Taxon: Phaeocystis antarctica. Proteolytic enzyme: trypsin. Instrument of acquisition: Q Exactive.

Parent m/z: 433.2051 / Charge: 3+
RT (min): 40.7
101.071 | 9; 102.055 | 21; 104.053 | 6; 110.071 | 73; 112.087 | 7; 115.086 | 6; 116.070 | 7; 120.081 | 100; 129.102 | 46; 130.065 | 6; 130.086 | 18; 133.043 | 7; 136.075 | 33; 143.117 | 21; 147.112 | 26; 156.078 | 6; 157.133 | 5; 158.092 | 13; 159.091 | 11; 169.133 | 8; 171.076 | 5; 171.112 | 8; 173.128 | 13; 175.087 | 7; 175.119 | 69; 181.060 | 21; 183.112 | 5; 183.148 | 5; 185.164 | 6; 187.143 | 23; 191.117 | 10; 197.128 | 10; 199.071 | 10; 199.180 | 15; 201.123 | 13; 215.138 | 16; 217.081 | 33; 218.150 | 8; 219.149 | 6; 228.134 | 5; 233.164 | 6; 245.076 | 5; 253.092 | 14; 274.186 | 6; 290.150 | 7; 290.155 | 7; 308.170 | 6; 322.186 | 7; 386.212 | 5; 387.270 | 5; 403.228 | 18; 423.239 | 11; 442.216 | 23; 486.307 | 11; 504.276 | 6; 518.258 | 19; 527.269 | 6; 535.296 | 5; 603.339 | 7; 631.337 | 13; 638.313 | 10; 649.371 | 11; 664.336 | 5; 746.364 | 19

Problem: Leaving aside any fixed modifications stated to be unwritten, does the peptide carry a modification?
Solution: Negative.

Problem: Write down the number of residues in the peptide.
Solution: 11 residues long.

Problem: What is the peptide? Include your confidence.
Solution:
1. DEGLHDIDIDR, very high

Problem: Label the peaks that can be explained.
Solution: [(102.055, "immonium E"), (110.071, "immonium H"), (112.087, "immonium R-17"), (158.092, "y1-17"), (175.119, "y1"), (217.081, "a2"), (245.076, "b2"), (290.150, "y2"), (308.170, "internal-GLH"), (403.228, "y3"), (442.216, "y7^2"), (518.258, "y4"), (527.269, "y9^2"), (631.337, "y5"), (746.364, "y6")]

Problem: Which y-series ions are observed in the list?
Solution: y1, y2, y3, y4, y5, y6, y7 and y9.

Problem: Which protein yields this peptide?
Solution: Translocon-associated protein subunit alpha (PANT1444_LOCUS7223, A0A7S0EDI2), residues 21 to 31.

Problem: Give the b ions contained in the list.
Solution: b2.

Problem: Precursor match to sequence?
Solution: Computed m/z 433.2055, giving -0.9 ppm error.